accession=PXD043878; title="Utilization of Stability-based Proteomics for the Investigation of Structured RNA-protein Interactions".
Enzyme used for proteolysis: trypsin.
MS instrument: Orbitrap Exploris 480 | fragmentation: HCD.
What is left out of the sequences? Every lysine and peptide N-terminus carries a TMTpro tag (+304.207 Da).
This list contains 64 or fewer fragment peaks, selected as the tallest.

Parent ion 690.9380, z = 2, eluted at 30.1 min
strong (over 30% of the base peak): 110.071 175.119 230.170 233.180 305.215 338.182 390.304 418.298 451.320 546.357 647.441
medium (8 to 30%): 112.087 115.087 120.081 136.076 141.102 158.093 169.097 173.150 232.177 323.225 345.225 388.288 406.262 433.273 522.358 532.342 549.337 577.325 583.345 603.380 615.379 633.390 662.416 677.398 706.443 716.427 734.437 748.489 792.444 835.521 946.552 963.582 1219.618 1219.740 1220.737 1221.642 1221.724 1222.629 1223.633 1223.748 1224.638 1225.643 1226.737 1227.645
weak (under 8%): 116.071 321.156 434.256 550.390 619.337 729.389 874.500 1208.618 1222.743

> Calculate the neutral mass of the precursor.
It comes to 1379.861 Da, via (m/z − 1.00728) × 2.

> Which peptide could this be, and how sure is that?
* IQSTPVK: 99%

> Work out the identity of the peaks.
y3 = 647.441 | y1 = 451.320 | tag ion = 305.215 | b1 = 418.298 | a1 = 390.304 | b2 = 546.357 | b4 = 734.437 | b3 = 633.390 | y4 = 748.489 | y5 = 835.521 | a4 = 706.443 | b4-H2O = 716.427 | y6 = 963.582 | b3-H2O = 615.379 | y6-NH3 = 946.552 | y2 = 550.390